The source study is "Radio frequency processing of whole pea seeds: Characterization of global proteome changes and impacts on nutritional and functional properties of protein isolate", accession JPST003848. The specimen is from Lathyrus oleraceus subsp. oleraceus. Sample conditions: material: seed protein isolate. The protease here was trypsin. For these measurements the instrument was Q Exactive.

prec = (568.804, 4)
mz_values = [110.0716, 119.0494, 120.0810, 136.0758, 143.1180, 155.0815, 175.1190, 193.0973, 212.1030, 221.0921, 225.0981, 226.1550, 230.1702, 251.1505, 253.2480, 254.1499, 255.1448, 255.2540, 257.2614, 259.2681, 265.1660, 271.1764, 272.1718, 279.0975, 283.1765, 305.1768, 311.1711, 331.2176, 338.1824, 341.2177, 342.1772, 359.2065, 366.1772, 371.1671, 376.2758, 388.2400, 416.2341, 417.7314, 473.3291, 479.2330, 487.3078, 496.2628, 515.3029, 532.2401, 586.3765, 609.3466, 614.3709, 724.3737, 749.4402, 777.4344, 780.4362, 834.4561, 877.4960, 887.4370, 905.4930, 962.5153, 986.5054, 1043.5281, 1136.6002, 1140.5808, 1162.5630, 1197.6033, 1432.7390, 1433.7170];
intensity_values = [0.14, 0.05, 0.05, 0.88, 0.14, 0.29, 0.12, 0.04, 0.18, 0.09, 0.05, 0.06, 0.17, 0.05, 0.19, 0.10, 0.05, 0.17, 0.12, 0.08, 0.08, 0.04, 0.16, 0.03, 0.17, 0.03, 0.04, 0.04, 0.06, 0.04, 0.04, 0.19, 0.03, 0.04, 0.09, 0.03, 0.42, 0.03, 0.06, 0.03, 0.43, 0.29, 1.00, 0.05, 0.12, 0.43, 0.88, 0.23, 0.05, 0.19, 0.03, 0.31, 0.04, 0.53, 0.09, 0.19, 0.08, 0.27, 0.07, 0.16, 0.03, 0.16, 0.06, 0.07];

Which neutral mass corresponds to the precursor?
Applying (m/z − 1.00728) × 4 yields 2271.187 Da.

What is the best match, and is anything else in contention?
[TMT6plex]-EGVVYGAGIGPGVYDIHSPR
Match confidence: 99%

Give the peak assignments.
{"imm H": 110.0716, "imm Y": 136.0758, "GP internal": 155.0815, "y1": 175.1190, "YG-CO internal": 193.0973, "GPG internal": 212.1030, "YG internal": 221.0921, "HS internal": 225.0981, "intact tag": 230.1702, "IH internal": 251.1505, "PGV internal": 254.1499, "y2-NH3": 255.1448, "y2": 272.1718, "YD internal": 279.0975, "y5 2+": 305.1768, "GPGV internal": 311.1711, "a1": 331.2176, "IHS internal": 338.1824, "y3-NH3": 342.1772, "DIH internal": 366.1772, "a2": 388.2400, "b2": 416.2341, "y4-NH3": 479.2330, "a3": 487.3078, "y4": 496.2628, "b3": 515.3029, "PGVYD internal": 532.2401, "a4": 586.3765, "y5": 609.3466, "b4": 614.3709, "y6": 724.3737, "a5": 749.4402, "b5": 777.4344, "b6": 834.4561, "a7": 877.4960, "y7": 887.4370, "b7": 905.4930, "b8": 962.5153, "y8": 986.5054, "y9": 1043.5281, "parent 2+": 1136.6002, "y10": 1140.5808, "y11": 1197.6033}